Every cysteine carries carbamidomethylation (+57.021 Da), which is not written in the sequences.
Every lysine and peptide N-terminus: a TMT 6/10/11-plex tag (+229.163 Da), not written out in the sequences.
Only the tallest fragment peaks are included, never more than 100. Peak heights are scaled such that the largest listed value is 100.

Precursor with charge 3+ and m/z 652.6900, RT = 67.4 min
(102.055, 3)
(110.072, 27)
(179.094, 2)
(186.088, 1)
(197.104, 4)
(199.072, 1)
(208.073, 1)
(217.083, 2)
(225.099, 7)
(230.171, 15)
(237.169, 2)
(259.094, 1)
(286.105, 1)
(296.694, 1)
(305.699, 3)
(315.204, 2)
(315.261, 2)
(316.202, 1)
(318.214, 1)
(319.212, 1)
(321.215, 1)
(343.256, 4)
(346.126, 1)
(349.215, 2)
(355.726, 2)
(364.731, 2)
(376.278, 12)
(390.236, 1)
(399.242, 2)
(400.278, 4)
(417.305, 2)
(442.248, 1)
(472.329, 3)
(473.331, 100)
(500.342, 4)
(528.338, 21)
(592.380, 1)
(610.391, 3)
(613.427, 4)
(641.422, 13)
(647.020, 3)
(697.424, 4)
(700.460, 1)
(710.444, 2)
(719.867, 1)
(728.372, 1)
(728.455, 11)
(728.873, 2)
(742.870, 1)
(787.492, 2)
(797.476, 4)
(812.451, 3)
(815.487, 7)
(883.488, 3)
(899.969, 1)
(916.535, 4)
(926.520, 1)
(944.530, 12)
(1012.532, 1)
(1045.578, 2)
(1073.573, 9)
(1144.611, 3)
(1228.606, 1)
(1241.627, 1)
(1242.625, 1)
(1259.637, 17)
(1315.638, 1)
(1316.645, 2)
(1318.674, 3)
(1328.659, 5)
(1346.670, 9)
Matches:
1. LGQISSEEADSHPK [confident]
Mods: only the fixed ones
Chemical formula: C78[13C]8H140N20[15N]2O29
Theoretical neutral mass: 1955.0366 Da
Mass error: +5.9 ppm
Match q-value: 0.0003
From protein: Protein serine/threonine phosphatase (Dhaf_3847, B8FS75)
Residues: 143-156
Neutral mass: 1955.048 Da
Identified fragments: [(376.278, "y1+"), (473.331, "y2+"), (237.169, "y2++"), (610.391, "y3+"), (305.699, "y3++"), (697.424, "y4+"), (349.215, "y4++"), (812.451, "y5+"), (883.488, "y6+"), (442.248, "y6++"), (1012.532, "y7+"), (1228.606, "y9+"), (1315.638, "y10+"), (343.256, "b1+"), (400.278, "b2+"), (528.338, "b3+"), (641.422, "b4+"), (728.455, "b5+"), (815.487, "b6+"), (944.530, "b7+"), (1073.573, "b8+"), (1144.611, "b9+"), (1259.637, "b10+"), (1346.670, "b11+"), (592.380, "y3-H2O+"), (710.444, "b5-H2O+"), (797.476, "b6-H2O+"), (926.520, "b7-H2O+"), (1241.627, "b10-H2O+"), (1328.659, "b11-H2O+"), (315.261, "a1+"), (500.342, "a3+"), (613.427, "a4+"), (700.460, "a5+"), (787.492, "a6+"), (916.535, "a7+"), (1045.578, "a8+"), (1318.674, "a11+"), (647.020, "p-NH3+++"), (186.088, "int GQ"), (197.104, "int SH-CO"), (199.072, "int SE-H2O"), (217.083, "int SE"), (225.099, "int SH"), (259.094, "int EE"), (346.126, "int SEE"), (102.055, "imm E"), (110.072, "imm H"), (230.171, "tag ion"), (1242.625, "b10-H2O+ isotope"), (1316.645, "y10+ isotope")]

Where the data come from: In terms of species, the sample is from Desulfitobacterium hafniense DCB-2. Sample details: strain: DCB-2; material: cells; extract: OFF-Gel peptide fraction; fraction: 03. Digestion: trypsin. Mass spectrometer Orbitrap Fusion Lumos, fragmentation HCD.